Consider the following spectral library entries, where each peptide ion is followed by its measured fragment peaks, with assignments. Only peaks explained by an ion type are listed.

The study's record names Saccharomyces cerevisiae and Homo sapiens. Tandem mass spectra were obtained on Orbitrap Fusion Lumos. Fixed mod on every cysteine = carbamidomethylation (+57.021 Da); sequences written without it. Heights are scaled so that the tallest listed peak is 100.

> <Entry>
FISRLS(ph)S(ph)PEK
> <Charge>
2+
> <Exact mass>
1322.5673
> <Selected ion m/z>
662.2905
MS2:
[120.080,9.2] = Imm-F;
[129.101,18.2] = y(1)-H2O;
[130.086,5.6] = y(1)-NH3;
[147.112,20.1] = y(1);
[233.163,14.3] = a(2);
[258.143,3.3] = y(2)-H2O;
[261.159,3.2] = b(2);
[373.206,15.8] = y(3);
[504.290,4.1] = b(4);
[539.760,4.0] = y(9)-H3PO4++;
[613.300,100.0] = prec-H3PO4++;
[617.372,5.3] = b(5);
[853.387,5.3] = b(7)-H3PO4;
[965.438,6.1] = y(8)-H3PO4;
[1063.414,6.5] = y(8);
[1079.491,7.4] = b(9)-H3PO4
$$$$
Probability: 0.98

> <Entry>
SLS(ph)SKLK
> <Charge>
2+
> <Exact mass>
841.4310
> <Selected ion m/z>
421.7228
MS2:
[129.102,70.5] = y(1)-H2O;
[130.086,16.0] = y(1)-NH3;
[147.113,29.1] = y(1);
[173.128,100.0] = a(2);
[201.123,13.9] = b(2);
[260.196,14.2] = y(2);
[270.144,14.0] = b(3)-H3PO4;
[272.676,28.5] = y(5)-H3PO4++;
[329.218,15.1] = y(6)-H3PO4++;
[372.734,99.2] = prec-H3PO4++;
[475.323,18.5] = y(4);
[544.346,56.1] = y(5)-H3PO4;
[642.325,14.8] = y(5);
[657.428,16.6] = y(6)-H3PO4
$$$$
Probability: 0.95

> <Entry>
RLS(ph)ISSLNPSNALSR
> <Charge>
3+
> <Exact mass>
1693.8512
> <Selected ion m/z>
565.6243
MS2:
[157.097,3.8] = internal PS-CO;
[175.118,5.3] = y(1);
[185.091,2.4] = internal PS;
[201.122,3.3] = internal IS;
[228.134,4.1] = internal LN;
[262.150,5.0] = y(2);
[270.192,5.6] = b(2);
[299.134,1.9] = internal NPS;
[339.213,4.0] = b(3)-H3PO4;
[353.668,3.2] = b(6)-H2O++;
[372.702,38.3] = y(7)++;
[375.234,7.3] = y(3);
[429.724,2.3] = y(8)++;
[446.271,6.2] = y(4);
[452.296,12.4] = b(4)-H3PO4;
[539.328,2.5] = b(5)-H3PO4;
[550.274,4.9] = b(4);
[560.314,34.2] = y(5);
[619.293,10.0] = b(5)-H2O;
[626.362,7.5] = b(6)-H3PO4;
[629.335,4.0] = y(6)-H2O;
[637.303,3.0] = b(5);
[647.345,26.4] = y(6);
[706.326,33.2] = b(6)-H2O;
[724.336,12.5] = b(6);
[726.386,7.5] = y(7)-H2O;
[727.376,6.3] = y(7)-NH3;
[739.442,5.1] = b(7)-H3PO4;
[744.397,100.0] = y(7);
[809.422,2.1] = a(7);
[819.409,26.2] = b(7)-H2O;
[837.421,6.8] = b(7);
[853.485,27.4] = b(8)-H3PO4;
[858.439,16.5] = y(8);
[934.445,2.6] = b(8)-NH3;
[951.462,26.1] = b(8)
$$$$
Probability: 0.99